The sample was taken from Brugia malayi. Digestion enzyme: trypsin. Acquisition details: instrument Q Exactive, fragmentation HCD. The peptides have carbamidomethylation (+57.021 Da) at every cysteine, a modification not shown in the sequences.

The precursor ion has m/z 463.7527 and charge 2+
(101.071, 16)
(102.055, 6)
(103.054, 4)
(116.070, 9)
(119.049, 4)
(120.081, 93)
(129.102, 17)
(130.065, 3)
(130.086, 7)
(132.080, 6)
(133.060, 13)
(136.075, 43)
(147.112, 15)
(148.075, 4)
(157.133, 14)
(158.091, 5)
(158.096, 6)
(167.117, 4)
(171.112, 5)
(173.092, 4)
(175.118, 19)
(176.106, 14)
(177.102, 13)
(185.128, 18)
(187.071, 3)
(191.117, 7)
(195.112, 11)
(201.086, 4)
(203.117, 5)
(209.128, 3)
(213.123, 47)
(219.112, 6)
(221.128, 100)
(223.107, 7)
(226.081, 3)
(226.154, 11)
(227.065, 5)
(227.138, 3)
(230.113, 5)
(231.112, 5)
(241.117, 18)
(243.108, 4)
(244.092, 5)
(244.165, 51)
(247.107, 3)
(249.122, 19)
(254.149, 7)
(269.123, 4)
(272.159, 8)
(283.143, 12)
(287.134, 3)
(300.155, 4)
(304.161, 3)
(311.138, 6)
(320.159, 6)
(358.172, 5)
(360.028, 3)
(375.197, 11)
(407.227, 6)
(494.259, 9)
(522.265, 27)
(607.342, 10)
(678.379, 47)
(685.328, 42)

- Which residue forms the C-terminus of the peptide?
  K (lysine).

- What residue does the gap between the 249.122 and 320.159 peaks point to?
  Gap: 71.037 | Match: alanine (A) | Residue mass: 71.037

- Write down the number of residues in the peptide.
  Residue count: 8.

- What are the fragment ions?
    147.112 y1 +K
  244.165 y2 +P
  407.227 y3 +Y
  494.259 y4 +S
  607.342 y5 +I
  678.379 y6 +A
  249.122 b2 +TF
  320.159 b3 +A
  129.102 y1-H2O
  130.086 y1-NH3
  226.154 y2-H2O
  227.138 y2-NH3
  231.112 b2-H2O
  221.128 a2
  157.133 internal AI-CO
  185.128 internal AI
  191.117 internal FA-CO
  219.112 internal FA
  254.149 internal AIS-H2O
  272.159 internal AIS
  120.081 imm(F)
  136.075 imm(Y)

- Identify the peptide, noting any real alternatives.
  TFAISYPK [near certain, 99%]

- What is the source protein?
  BMA-TTR-48 (bma-ttr-47, A0A0H5SPU8), residues 112 to 119.

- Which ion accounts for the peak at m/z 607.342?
  The signal at m/z 607.342 is annotated y5: the last 5 residues (ISYPK), charge 1+.

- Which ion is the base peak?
  mz=221.128; ion=a2; description=the first 2 residues (TF), charge 1+, minus CO

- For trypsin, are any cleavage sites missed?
  No, none.